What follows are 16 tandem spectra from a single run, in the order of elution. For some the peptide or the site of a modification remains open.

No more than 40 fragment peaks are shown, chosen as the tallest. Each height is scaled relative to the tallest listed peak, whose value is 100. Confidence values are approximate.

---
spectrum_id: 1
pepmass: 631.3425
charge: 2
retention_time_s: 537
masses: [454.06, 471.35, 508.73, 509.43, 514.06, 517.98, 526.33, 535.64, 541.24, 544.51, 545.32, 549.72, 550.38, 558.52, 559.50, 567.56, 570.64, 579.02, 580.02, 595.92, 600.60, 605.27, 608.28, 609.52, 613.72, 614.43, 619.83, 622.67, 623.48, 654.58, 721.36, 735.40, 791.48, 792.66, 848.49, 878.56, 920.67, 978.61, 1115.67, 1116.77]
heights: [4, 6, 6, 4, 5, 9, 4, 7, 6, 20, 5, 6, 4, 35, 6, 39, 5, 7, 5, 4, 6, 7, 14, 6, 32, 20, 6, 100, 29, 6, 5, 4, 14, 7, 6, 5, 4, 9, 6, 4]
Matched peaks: {"541.24": "y4", "654.58": "y5", "791.48": "y6", "920.67": "y7", "517.98": "y8^2", "471.35": "b4", "608.28": "b5", "721.36": "b6", "978.61": "b8", "1115.67": "b9", "558.52": "b9^2", "622.67": "parent-H2O^2", "792.66": "y6+i", "1116.77": "b9+i"}
Assignment: NLNEHLRTHK (secure, 99%)

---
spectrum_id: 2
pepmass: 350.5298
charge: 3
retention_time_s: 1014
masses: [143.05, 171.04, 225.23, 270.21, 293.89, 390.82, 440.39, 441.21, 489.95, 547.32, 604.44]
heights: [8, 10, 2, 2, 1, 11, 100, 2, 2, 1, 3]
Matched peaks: {"390.82": "y7^2", "440.39": "y8^2", "171.04": "b2", "270.21": "b3", "604.44": "y5-H2O", "143.05": "a2"}
Assignment: AVVSAGDFKR (probable, 90%)

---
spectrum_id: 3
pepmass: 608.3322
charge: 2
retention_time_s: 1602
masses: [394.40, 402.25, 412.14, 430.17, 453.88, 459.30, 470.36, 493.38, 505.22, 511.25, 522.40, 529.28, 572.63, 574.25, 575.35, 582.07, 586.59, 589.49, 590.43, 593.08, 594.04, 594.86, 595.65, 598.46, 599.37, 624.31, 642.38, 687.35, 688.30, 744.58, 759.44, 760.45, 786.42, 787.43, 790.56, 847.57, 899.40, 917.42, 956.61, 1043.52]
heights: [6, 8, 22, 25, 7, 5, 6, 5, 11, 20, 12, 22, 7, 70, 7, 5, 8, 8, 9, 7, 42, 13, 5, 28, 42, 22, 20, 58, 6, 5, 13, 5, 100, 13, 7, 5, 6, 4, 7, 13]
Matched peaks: {"574.25": "y5", "687.35": "y6", "786.42": "y7", "899.40": "y8", "956.61": "y9", "1043.52": "y10", "522.40": "y10^2", "430.17": "b5", "529.28": "b6", "642.38": "b7", "459.30": "y4-H2O", "412.14": "b5-H2O", "511.25": "b6-H2O", "624.31": "b7-H2O", "402.25": "a5", "599.37": "parent-H2O^2", "575.35": "y5+i", "688.30": "y6+i", "787.43": "y7+i"}
Assignment: TASGIVLPD(+57.02)SAK (favoured, 70%)

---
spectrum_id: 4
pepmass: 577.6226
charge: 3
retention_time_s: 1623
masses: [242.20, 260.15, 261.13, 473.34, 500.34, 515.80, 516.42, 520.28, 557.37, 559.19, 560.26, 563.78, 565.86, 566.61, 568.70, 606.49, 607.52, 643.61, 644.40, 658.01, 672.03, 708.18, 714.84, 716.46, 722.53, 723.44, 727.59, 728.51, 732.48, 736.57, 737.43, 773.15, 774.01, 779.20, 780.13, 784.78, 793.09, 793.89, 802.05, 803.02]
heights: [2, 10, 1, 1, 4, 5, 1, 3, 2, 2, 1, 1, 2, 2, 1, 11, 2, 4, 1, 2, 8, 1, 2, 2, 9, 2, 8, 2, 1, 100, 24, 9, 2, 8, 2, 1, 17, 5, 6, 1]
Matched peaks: {"260.15": "y2", "520.28": "y4", "716.46": "y11^2", "773.15": "y12^2", "515.80": "y12^3", "500.34": "b8^2", "606.49": "b10^2", "672.03": "b11^2", "736.57": "b12^2", "793.09": "b13^2", "727.59": "b12-H2O^2"}
Assignment: GELTRTFH(+57.02)PDMEIK (uncertain, 60%) / (+57.02)-GELTRTFHPDMEIK (outside chance, 10%)

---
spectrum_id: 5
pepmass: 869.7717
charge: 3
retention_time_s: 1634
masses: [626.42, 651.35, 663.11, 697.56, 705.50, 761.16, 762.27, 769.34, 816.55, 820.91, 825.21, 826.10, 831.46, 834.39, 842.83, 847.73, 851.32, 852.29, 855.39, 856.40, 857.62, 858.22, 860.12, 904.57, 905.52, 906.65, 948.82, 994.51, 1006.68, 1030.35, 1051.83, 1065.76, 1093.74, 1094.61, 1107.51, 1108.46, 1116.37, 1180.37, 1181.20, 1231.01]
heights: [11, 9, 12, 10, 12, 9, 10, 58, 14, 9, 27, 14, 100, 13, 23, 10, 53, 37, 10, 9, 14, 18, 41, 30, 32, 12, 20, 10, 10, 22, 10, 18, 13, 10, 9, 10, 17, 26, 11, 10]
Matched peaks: {"825.21": "y7", "905.52": "y17^2", "769.34": "y22^3", "831.46": "y24^3", "948.82": "b19^2", "1030.35": "b20^2", "1231.01": "b24^2", "851.32": "b9-H2O", "826.10": "y7+i", "852.29": "b9-H2O+i"}
Assignment: N(+0.98)GEVRAIGAGRN(+0.98)QPVGGFNYATQTK (outside chance, 25%) / N(+0.98)GEVRAIGAGRNQ(+0.98)PVGGFNYATQTK (outside chance, 20%) / N(+0.98)GEVRAIGAGRNQPVGGFN(+0.98)YATQTK (outside chance, 5%)

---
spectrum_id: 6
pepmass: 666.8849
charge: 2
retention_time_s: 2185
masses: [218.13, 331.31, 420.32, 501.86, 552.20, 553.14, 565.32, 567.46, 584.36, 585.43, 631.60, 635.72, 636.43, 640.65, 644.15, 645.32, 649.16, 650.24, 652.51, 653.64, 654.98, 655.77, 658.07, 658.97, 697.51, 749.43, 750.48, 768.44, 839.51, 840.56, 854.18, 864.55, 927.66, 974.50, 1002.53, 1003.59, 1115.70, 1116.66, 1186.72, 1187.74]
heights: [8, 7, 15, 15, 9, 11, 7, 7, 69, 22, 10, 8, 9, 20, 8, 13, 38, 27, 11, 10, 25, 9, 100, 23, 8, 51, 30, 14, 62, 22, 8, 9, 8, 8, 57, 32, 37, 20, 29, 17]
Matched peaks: {"218.13": "y2", "331.31": "y3", "565.32": "y5", "636.43": "y6", "749.43": "y7", "864.55": "y8", "584.36": "b5", "697.51": "b6", "768.44": "b7", "839.51": "b8", "420.32": "b8^2", "1002.53": "b9", "501.86": "b9^2", "1115.70": "b10", "1186.72": "b11", "567.46": "b5-NH3", "974.50": "a9", "658.07": "parent-H2O^2", "585.43": "b5+i", "750.48": "y7+i", "840.56": "b8+i", "1003.59": "b9+i", "1116.66": "b10+i", "1187.74": "b11+i"}
Assignment: NRVVDLAAYIAK (secure, 99%)

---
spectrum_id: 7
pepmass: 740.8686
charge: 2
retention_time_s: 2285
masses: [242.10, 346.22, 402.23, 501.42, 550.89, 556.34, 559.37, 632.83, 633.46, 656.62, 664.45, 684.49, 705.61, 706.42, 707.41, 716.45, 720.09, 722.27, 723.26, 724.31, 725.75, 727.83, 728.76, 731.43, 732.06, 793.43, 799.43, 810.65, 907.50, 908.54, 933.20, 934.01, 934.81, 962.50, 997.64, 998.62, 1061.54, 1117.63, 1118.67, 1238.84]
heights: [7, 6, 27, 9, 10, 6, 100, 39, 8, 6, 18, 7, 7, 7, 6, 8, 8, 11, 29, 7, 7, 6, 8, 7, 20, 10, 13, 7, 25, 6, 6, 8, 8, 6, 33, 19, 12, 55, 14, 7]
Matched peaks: {"402.23": "y4", "501.42": "y5", "664.45": "y6", "793.43": "y7", "907.50": "y8", "1117.63": "y10", "559.37": "y10^2", "632.83": "y11^2", "346.22": "b3-H2O", "556.34": "b5-H2O", "799.43": "b7-H2O", "962.50": "b8-H2O", "1061.54": "b9-H2O", "732.06": "parent-H2O^2", "908.54": "y8+i", "1118.67": "y10+i"}
Assignment: ESFPLNQ(+0.98)YVGPTK (probable, 90%) / ESFPLN(+0.98)QYVGPTK (outside chance, 10%)

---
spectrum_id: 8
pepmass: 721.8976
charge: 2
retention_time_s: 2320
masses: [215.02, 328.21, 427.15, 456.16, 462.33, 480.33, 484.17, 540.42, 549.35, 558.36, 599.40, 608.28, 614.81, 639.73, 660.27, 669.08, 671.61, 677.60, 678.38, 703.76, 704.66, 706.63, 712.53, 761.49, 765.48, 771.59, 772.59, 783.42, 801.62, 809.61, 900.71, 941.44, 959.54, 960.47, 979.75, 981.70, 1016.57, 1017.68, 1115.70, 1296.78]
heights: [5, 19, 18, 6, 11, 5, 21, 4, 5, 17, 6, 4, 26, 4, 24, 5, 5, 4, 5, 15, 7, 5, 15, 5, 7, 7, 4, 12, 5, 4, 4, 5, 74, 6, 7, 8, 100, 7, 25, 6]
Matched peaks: {"462.33": "y4", "660.27": "y6", "761.49": "y7", "959.54": "y9", "480.33": "y9^2", "1016.57": "y10", "1115.70": "y11", "558.36": "y11^2", "614.81": "y12^2", "215.02": "b2", "328.21": "b3", "427.15": "b4", "484.17": "b5", "783.42": "b8", "981.70": "b10", "1296.78": "b13", "941.44": "y9-H2O", "549.35": "y11-H2O^2", "765.48": "b8-H2O", "456.16": "a5", "960.47": "y9+i", "1017.68": "y10+i"}
Assignment: DVIVGPTTPTPAFK (secure, 99%)

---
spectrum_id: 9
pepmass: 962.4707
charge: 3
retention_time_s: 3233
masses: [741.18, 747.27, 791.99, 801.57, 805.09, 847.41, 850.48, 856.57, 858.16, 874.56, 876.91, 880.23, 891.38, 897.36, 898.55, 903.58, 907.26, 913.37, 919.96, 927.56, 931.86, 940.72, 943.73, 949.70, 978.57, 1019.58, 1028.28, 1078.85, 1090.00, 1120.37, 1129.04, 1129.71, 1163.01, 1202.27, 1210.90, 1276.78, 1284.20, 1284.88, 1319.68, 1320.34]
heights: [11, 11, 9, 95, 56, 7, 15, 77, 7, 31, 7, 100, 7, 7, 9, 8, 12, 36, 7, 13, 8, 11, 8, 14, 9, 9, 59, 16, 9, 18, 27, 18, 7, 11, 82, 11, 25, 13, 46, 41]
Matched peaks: {"1276.78": "y11", "805.09": "b15^2", "897.36": "b17^2", "978.57": "b18^2", "1028.28": "b19^2", "1078.85": "b20^2", "1129.04": "b21^2", "1210.90": "b22^2", "1284.20": "b23^2", "856.57": "b23^3", "1319.68": "b24^2", "880.23": "b24^3", "913.37": "b25^3"}
Assignment: RDTSAGIDTTSIFSRPSYVTTYFAVE as its M+1 isotope (probable, 90%)

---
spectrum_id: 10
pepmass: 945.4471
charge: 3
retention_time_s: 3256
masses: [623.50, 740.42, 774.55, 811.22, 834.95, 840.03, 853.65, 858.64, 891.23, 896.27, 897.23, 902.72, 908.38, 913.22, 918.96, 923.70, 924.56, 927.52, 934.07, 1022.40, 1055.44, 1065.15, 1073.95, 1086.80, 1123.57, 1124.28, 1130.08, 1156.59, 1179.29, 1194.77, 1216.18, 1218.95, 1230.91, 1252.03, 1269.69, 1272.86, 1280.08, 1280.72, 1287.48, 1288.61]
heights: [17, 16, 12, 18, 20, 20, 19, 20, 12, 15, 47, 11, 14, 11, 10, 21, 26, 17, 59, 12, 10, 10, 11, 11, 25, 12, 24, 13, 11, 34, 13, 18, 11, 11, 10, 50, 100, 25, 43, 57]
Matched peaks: {"740.42": "y6", "853.65": "y7", "1055.44": "y9", "1156.59": "y10", "1269.69": "y11", "897.23": "y16^2", "840.03": "b16^2", "1218.95": "b23^2", "774.55": "b15-H2O^2"}
Assignment: THESDTGSPEVQIAILTDSINNLNEH (probable, 85%)

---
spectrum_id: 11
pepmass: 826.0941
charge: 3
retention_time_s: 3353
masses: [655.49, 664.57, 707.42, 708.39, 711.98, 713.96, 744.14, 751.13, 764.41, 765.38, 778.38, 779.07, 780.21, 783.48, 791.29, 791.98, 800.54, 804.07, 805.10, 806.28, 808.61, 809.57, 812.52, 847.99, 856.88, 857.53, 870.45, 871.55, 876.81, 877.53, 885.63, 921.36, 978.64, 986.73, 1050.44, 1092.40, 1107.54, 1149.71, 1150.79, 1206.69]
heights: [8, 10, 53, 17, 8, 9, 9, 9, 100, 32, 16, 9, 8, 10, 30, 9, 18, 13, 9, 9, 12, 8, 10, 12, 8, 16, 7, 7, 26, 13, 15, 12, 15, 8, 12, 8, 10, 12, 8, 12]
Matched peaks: {"764.41": "y6", "877.53": "y7", "978.64": "y8", "1107.54": "y9", "1206.69": "y10", "804.07": "y14^2", "870.45": "b8", "800.54": "b15^2", "1092.40": "b20^2", "847.99": "b16-H2O^2", "765.38": "y6+i"}
Assignment: AKDDVIEVEGTIVETLPNAM(+57.02)FK (outside chance, 15%) / AKDDVIEVE(+57.02)GTIVETLPNAMFK (outside chance, 10%)

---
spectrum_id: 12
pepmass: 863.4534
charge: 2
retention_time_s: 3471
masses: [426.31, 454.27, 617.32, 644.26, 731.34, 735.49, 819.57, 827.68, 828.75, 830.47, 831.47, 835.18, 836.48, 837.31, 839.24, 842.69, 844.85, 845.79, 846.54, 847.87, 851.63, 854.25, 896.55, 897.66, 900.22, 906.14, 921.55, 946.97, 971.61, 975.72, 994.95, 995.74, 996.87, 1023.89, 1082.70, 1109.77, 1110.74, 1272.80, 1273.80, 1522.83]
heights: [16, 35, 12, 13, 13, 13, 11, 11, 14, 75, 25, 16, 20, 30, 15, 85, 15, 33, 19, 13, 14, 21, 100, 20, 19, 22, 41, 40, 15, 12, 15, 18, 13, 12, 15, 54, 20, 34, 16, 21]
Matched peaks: {"896.55": "y8", "995.74": "y9", "1109.77": "y10", "1272.80": "y11", "454.27": "b4", "617.32": "b5", "731.34": "b6", "830.47": "b7", "1522.83": "b13", "426.31": "a4", "831.47": "b7+i", "897.66": "y8+i", "996.87": "y9+i", "1110.74": "y10+i", "1273.80": "y11+i"}
Assignment: (+26.02)-LSNLYNVSTDYLLGK (uncertain, 40%)

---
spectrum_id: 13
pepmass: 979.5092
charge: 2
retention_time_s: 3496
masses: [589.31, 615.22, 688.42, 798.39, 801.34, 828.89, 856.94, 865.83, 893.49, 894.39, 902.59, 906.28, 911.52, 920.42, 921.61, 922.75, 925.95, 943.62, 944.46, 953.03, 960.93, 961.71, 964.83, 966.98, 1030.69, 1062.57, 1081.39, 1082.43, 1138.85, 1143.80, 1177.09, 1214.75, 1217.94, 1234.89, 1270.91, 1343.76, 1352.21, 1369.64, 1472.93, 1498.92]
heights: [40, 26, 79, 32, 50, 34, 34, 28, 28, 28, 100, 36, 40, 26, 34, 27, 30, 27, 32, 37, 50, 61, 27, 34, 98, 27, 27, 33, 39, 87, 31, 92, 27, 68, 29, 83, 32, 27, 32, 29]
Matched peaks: {"589.31": "y5", "688.42": "y6", "801.34": "y7", "902.59": "y8", "1030.69": "y9", "1143.80": "y10", "1214.75": "y11", "1343.76": "y12", "1472.93": "y13", "865.83": "y16^2", "615.22": "b6", "1270.91": "b12", "1369.64": "b13", "1498.92": "b14", "798.39": "b8-NH3"}
Assignment: NLGSNEEALQTIVEAIEK (secure, 99%)

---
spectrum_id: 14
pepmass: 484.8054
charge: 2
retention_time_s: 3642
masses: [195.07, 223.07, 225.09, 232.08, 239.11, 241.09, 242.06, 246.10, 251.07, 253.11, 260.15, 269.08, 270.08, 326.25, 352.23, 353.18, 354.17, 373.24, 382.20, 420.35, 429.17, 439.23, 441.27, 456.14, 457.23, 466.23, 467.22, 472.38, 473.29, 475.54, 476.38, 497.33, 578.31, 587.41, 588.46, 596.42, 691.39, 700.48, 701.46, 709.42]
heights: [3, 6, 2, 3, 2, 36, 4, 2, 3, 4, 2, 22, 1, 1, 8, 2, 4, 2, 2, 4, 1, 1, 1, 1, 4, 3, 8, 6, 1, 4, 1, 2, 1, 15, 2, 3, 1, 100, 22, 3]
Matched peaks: {"373.24": "y3", "472.38": "y4", "587.41": "y5", "700.48": "y6", "269.08": "b2", "497.33": "b4", "596.42": "b5", "709.42": "b6", "251.07": "b2-H2O", "241.09": "a2", "354.17": "a3", "473.29": "y4+i", "588.46": "y5+i", "701.46": "y6+i"}
Assignment: (+26.02)-EILDVIIK (favoured, 75%)

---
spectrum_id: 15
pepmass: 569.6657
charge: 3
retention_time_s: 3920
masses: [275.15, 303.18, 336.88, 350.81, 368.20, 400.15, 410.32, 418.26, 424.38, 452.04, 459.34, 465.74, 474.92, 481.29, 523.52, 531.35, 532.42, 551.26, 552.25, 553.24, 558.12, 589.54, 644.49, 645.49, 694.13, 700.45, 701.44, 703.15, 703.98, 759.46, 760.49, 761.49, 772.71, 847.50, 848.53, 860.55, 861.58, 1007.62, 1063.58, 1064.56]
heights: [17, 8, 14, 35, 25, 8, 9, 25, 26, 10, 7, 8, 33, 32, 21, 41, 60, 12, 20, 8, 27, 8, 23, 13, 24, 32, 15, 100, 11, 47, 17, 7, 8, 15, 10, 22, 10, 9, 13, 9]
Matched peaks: {"418.26": "y4", "531.35": "y5", "644.49": "y6", "860.55": "y8", "1007.62": "y9", "703.15": "y12^2", "303.18": "b2", "459.34": "b3", "700.45": "b5", "350.81": "b5^2", "847.50": "b6", "424.38": "b6^2", "474.92": "b7^2", "1063.58": "b8", "532.42": "b8^2", "400.15": "y4-H2O", "694.13": "y12-H2O^2", "465.74": "b7-H2O^2", "523.52": "b8-H2O^2", "275.15": "a2", "759.46": "y7 or y13^2", "701.44": "b5+i", "861.58": "y8+i", "1064.56": "b8+i"}
Assignment: (+26.02)-YIRLQFTDILGTIK (favoured, 80%)

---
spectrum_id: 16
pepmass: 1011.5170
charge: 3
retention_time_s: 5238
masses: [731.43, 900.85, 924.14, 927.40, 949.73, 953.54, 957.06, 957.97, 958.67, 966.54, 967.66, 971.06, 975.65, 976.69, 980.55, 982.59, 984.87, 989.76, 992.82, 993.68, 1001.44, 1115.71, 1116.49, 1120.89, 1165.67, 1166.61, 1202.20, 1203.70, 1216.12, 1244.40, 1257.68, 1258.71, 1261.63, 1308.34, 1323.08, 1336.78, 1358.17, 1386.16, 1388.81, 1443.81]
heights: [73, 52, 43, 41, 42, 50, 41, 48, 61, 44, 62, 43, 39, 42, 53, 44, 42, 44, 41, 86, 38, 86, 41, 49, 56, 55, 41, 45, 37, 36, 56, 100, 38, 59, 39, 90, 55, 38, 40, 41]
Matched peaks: -
Assignment: unidentified

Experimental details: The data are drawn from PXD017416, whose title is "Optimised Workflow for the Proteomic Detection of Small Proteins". Organism(s): Bacillus subtilis subsp. subtilis str. 168. Sample conditions: strain: 168 trp+; material: cells (intracellular proteins); extract: Lys-C digest; method: LTQ Orbitrap Elite, CID. MS2 fragmentation method: CID. Fragments were measured at unit resolution, so match them within 0.5 m/z.